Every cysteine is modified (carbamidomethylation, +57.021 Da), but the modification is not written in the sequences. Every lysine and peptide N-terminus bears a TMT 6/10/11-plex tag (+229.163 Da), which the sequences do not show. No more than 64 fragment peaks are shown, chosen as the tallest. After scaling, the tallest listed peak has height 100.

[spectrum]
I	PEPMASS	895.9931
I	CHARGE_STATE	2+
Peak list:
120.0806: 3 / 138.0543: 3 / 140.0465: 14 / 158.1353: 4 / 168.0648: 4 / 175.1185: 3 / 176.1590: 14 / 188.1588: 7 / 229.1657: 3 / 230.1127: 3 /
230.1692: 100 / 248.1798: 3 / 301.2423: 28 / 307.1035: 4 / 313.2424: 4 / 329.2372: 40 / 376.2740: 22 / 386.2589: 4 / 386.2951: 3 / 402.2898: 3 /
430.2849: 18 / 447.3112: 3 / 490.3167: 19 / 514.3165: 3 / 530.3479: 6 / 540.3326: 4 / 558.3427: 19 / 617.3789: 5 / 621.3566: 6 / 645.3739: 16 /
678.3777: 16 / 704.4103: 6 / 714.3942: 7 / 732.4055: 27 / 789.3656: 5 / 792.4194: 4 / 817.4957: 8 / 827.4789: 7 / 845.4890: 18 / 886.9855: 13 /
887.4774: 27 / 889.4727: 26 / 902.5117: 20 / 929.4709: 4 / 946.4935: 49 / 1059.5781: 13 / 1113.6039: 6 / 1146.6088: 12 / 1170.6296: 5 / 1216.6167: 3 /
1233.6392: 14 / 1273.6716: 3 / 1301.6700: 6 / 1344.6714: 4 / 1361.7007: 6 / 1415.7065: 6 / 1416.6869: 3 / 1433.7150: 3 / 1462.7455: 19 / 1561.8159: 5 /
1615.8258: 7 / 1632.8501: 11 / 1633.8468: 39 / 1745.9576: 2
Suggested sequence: VTQSSLGPNGMNK, probability 99%
Modified residues: only the fixed ones | Molecular formula: C70[13C]8H133N19[15N]2O24S | Mass error: -2.5 ppm | Share of listed intensity explained: 80% | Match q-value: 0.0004 | Precursor neutral mass: 1789.972 Da
Fragment annotation:
- 376.2740: y1 +K
- 490.3167: y2 +N
- 621.3566: y3 +M
- 678.3777: y4 +G
- 792.4194: y5 +N
- 889.4727: y6 +P
- 946.4935: y7 +G
- 1059.5781: y8 +L
- 1146.6088: y9 +S
- 1233.6392: y10 +S
- 1361.7007: y11 +Q
- 1462.7455: y12 +T
- 329.2372: b1 +V
- 430.2849: b2 +T
- 558.3427: b3 +Q
- 645.3739: b4 +S
- 732.4055: b5 +S
- 845.4890: b6 +L
- 902.5117: b7 +G
- 1113.6039: b9 +PN
- 1170.6296: b10 +G
- 1301.6700: b11 +M
- 1415.7065: b12 +N
- 929.4709: y7-NH3
- 1216.6167: y10-NH3
- 1344.6714: y11-NH3
- 540.3326: b3-H2O
- 714.3942: b5-H2O
- 827.4789: b6-H2O
- 301.2423: a1
- 402.2898: a2
- 530.3479: a3
- 617.3789: a4
- 704.4103: a5
- 817.4957: a6
- 1273.6716: a11
- 886.9855: parent-H2O 2+
- 887.4774: parent-NH3 2+
- 230.1127: internal TQ
- 230.1692: cleaved tag

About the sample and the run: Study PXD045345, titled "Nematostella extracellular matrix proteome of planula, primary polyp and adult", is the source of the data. The material is from Nematostella vectensis. The sample: material: decellularized mesoglea (extracellular matrix). The digestion used trypsin. Data were collected on Q Exactive.